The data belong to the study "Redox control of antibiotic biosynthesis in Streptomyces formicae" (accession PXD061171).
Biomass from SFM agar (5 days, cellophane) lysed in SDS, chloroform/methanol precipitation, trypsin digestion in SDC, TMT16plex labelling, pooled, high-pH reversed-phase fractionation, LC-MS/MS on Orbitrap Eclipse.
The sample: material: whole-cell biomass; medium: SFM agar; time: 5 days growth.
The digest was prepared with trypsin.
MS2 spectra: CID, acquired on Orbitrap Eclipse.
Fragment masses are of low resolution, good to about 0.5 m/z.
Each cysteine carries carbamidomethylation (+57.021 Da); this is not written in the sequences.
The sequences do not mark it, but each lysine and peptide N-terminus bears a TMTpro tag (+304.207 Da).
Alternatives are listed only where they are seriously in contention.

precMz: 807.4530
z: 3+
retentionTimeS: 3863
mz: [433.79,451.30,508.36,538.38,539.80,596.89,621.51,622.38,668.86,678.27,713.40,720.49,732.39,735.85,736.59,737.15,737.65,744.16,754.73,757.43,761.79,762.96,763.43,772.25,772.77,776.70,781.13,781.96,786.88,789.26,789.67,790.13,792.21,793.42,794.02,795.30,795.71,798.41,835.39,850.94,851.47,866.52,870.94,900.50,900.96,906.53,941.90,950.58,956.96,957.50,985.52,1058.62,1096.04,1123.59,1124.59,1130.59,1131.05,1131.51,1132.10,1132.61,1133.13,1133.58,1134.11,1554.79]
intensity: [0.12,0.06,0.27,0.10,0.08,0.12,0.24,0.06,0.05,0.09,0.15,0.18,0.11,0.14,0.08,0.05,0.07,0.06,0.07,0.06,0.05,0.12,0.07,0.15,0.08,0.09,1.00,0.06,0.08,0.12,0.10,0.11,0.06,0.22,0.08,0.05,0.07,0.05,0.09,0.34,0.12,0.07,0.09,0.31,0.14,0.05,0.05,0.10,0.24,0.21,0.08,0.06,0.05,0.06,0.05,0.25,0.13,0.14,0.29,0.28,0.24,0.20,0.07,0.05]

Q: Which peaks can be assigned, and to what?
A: 451.30 [y1+ +K], 508.36 [y2+ +G], 621.51 [y3+ +L], 720.49 [y4+ +V], 835.39 [y5+ +D], 950.58 [y6+ +D], 1554.79 [y12+], 866.52 [b2+ +KE], 433.79 [b2++], 596.89 [b6++], 678.27 [b7++ +Y], 735.85 [b8++ +D], 793.42 [b9++ +D], 850.94 [b10++ +D], 900.50 [b11++ +V], 956.96 [b12++ +L], 985.52 [b13++ +G], 622.38 [y3+ isotope]

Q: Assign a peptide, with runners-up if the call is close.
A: KEPGTAYDDDVLGK
Reliability: secure, 99%
Could also be: -

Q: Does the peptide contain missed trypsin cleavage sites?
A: 1 in total, after K1.

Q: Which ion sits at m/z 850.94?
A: The annotation at m/z 850.94 is b10++, which stands for the first 10 residues (KEPGTAYDDD), charge 2+.

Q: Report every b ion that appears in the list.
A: b2, b6, b7, b8, b9, b10, b11, b12 and b13.